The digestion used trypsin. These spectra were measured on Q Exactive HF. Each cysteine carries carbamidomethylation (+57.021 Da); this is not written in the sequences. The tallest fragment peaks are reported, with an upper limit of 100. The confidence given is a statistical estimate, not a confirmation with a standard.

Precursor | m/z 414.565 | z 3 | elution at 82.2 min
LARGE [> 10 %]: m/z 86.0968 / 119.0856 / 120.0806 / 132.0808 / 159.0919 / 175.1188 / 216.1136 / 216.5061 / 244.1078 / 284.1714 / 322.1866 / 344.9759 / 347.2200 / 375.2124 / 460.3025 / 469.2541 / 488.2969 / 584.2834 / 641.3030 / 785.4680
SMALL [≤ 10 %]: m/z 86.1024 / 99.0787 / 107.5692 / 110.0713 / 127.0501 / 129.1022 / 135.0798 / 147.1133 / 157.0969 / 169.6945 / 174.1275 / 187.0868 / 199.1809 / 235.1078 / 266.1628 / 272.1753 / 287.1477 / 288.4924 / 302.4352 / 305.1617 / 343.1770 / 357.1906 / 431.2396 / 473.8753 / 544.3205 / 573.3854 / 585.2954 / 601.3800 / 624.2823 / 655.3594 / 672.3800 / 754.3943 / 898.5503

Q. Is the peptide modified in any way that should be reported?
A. None.

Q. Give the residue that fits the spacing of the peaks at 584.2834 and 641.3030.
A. Observed difference: 57.0196. Matching residue: glycine (G). Residue mass: 57.0215.

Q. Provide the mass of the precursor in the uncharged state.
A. In daltons, 1240.673, from (m/z − 1.00728) × 3.

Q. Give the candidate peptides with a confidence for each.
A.
1. RFALLGDFFR: confident

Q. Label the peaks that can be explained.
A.
86.0968 imm. L/I
120.0806 imm. F
175.1188 y1
287.1477 b2-NH3
305.1617 y2-NH3
322.1866 y2
347.2200 a3
375.2124 b3
460.3025 a4
469.2541 y3
488.2969 b4
573.3854 a5
584.2834 y4
601.3800 b5
624.2823 y5-NH3
641.3030 y5
754.3943 y6
Likely also present: VGWLIQLFHK (3+), giving y1 147.1133, b2 157.0969, y2 284.1714, b3 343.1770, y3 431.2396, y4 544.3205, y5 672.3800, y6 785.4680, y7 898.5503